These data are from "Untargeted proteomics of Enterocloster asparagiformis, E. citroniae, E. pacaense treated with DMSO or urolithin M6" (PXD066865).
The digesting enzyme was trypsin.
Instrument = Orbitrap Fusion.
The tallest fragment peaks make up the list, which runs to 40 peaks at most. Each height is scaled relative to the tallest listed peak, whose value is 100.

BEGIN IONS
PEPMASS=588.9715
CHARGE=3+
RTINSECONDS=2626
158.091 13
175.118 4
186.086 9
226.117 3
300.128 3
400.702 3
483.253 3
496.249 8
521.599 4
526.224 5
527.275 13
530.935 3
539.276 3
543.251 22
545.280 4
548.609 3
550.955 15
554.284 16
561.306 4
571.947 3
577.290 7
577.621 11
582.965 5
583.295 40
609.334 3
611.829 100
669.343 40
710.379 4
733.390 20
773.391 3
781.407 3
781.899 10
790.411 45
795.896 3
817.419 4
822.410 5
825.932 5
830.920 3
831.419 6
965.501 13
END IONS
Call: NANKDTRPSATLSYAR (prob. 0.99)
PTMs: none
Elemental formula: C73H121N25O26
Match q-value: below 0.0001
Protein: Large ribosomal subunit protein uL22 (rplV, A0A3E2V8W1)
Annotated peaks: y1 = 175.118; y4 = 496.249; y5 = 609.334; y6 = 710.379; y9 = 965.501; y9(2+) = 483.253; y10(2+) = 561.306; y11(2+) = 611.829; y12(2+) = 669.343; y13(2+) = 733.390; y14(2+) = 790.411; y14(3+) = 527.275; y15(2+) = 825.932; y15(3+) = 550.955; b2 = 186.086; b3 = 300.128; b5 = 543.251; b7(2+) = 400.702; b15(2+) = 795.896; y14-NH3(2+) = 781.899; y15-NH3(2+) = 817.419; b5-NH3 = 526.224; a2 = 158.091; p-H2O(3+) = 582.965; p-NH3(3+) = 583.295